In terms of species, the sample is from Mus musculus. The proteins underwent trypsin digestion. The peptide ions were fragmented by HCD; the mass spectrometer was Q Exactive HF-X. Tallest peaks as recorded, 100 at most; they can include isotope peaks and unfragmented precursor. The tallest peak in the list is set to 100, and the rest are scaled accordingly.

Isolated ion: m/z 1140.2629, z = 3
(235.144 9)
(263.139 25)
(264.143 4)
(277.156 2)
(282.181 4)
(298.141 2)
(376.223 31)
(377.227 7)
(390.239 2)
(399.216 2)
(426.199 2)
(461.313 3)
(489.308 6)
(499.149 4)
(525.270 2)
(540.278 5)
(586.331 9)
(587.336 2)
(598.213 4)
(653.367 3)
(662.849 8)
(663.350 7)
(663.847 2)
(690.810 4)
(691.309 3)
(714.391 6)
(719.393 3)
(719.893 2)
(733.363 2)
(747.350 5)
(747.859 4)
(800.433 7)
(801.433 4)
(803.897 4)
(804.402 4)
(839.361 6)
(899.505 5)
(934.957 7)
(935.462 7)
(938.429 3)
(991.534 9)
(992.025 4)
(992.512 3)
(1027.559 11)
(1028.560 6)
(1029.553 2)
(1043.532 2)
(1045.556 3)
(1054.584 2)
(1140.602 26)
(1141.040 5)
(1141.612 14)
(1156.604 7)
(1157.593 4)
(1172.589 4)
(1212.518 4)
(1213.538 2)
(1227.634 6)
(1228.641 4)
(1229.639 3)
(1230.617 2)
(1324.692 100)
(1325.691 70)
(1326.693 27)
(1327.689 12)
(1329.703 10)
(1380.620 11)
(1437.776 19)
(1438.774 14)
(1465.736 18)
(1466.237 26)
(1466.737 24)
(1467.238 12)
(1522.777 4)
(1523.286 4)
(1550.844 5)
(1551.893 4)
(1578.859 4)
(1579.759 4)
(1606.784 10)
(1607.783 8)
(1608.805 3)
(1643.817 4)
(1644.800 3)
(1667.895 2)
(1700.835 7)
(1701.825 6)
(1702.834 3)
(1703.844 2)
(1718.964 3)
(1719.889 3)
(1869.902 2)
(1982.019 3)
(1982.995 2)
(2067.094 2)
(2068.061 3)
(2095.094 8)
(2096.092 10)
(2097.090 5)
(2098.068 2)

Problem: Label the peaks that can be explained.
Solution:
235.144: a2
263.139: b2
264.143: b2 isotope
277.156: internal YL
282.181: internal PAL
298.141: internal PAE
376.223: b3
377.227: b3 isotope
390.239: internal YLL
426.199: internal PAEGA
461.313: a4
489.308: b4
525.270: internal PAEGAV
540.278: y4
653.367: y5
662.849: y12²⁺
663.350: y12²⁺ isotope
663.847: y12²⁺ 2nd isotope
719.393: y13²⁺
719.893: y13²⁺ isotope
800.433: y6
801.433: y6 isotope
899.505: y7
934.957: b20²⁺
935.462: b20²⁺ isotope
1027.559: y9
1028.560: y9 isotope
1156.604: y10
1172.589: b10
1227.634: y11
1228.641: y11 isotope
1229.639: y11 2nd isotope
1324.692: y12
1325.691: y12 isotope
1326.693: y12 2nd isotope
1327.689: y12 3rd isotope
1437.776: y13
1438.774: y13 isotope
1465.736: y30²⁺
1466.237: y30²⁺ isotope
1466.737: y30²⁺ 2nd isotope
1467.238: y30²⁺ 3rd isotope
1550.844: y14
1643.817: b17
1700.835: b18
1701.825: b18 isotope
1702.834: b18 2nd isotope
1703.844: b18 3rd isotope
1718.964: y16
1982.019: b21
2067.094: a22
2095.094: b22
2096.092: b22 isotope
2097.090: b22 2nd isotope

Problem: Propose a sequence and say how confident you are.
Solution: VYLLPDGREEGVGGSGGGPALLPAEGAVFLTTYR
Confidence in the match: high, 99%

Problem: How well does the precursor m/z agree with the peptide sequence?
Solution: By calculation the m/z is 1140.2596, which means an error of +2.9 ppm.

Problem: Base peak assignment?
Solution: m/z 1324.692 corresponds to y12, i.e. the last 12 residues (PAEGAVFLTTYR), charge 1+.

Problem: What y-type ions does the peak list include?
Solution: y4, y5, y6, y7, y9, y10, y11, y12, y13, y14, y16 and y30.